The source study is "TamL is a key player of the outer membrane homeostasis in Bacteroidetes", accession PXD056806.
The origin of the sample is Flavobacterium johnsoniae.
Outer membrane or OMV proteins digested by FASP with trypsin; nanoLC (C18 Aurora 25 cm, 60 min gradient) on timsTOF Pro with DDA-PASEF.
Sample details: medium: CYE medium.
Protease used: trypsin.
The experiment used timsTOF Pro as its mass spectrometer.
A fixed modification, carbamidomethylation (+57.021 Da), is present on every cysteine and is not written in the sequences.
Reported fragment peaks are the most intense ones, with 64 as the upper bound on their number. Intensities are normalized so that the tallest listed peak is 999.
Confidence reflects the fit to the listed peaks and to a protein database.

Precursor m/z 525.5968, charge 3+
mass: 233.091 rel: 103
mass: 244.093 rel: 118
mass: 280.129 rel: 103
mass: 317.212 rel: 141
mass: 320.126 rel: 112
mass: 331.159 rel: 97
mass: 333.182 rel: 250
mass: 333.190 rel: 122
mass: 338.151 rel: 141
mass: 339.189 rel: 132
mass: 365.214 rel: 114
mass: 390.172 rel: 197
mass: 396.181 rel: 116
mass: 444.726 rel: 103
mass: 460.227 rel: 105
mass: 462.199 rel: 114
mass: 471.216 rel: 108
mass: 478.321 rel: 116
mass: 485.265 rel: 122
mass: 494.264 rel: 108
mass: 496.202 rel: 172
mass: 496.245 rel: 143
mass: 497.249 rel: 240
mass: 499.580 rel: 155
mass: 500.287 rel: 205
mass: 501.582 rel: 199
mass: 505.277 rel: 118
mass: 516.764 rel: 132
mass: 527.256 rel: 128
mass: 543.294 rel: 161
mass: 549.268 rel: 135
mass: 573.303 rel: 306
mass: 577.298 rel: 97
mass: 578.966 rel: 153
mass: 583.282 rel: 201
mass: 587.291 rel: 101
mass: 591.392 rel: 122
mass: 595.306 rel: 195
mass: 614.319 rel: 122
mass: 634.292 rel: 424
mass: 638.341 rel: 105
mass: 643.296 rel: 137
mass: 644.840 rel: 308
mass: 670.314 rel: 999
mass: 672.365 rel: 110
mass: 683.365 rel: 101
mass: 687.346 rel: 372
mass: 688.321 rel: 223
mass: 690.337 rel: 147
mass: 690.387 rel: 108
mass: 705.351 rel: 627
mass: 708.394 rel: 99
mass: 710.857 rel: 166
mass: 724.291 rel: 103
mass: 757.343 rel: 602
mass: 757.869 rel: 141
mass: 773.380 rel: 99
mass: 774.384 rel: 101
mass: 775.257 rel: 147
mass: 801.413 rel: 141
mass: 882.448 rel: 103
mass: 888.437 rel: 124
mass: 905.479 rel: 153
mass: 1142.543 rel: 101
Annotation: y3 +TGR at 333.190; y4 +Y at 496.245; y5 +S at 583.282; y6 +S at 670.314; y7 +S at 757.343; b6 at 705.351; b8 +LS at 905.479; b4-NH3 at 460.227; b5-NH3 at 573.303; b6-H2O at 687.346; b6-NH3 at 688.321; b7-NH3 at 801.413; b8-NH3 at 888.437; b8-NH3²⁺ at 444.726
Interpretation: QKGYLDLSSSYTGR
Estimated probability: 90%
Could also be: none found
PTMs: none
Molecular formula: C68H107N19O24
Precursor error: -3.2 ppm
Share of listed intensity explained: 37%
Bonds covered: 6 of 13
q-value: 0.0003
Source protein: TonB-linked outer membrane protein, SusC/RagA family (SAMN05444388_11091, A0A1M5SQC9)
Species: Flavobacterium johnsoniae
Order taken from the database: Q1-D6, T12-R14